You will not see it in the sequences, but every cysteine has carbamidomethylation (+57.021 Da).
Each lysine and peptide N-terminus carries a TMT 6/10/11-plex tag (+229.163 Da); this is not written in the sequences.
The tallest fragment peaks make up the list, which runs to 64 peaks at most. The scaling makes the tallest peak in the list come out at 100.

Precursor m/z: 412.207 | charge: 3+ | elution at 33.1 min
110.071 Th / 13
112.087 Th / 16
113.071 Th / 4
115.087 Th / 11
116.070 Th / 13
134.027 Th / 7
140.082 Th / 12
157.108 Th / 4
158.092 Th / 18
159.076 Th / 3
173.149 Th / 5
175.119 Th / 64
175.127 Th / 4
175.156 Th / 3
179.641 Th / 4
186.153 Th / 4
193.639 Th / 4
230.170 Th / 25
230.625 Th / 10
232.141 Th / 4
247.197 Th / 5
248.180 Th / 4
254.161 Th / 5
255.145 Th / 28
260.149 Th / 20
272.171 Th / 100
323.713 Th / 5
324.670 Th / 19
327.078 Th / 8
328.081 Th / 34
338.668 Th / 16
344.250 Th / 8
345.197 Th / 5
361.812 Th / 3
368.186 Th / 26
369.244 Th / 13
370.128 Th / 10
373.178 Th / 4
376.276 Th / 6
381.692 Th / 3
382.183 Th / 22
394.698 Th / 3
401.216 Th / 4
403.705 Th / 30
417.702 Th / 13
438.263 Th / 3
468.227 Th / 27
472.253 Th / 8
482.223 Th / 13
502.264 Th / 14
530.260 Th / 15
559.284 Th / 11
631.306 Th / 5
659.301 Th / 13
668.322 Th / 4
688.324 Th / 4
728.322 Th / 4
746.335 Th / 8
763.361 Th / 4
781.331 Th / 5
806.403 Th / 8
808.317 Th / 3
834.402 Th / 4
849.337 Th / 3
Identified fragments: no assignments
Assignment: unknown
Observed mass: 1233.599 Da

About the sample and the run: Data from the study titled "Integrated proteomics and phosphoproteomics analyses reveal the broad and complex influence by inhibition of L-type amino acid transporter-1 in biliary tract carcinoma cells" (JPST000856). Organism of origin: Homo sapiens. Experimental condition: strain: HuCCT1; material: biliary tract cancer cells; extract: whole proteome. Digestion: trypsin. Instrument for these spectra: Q Exactive.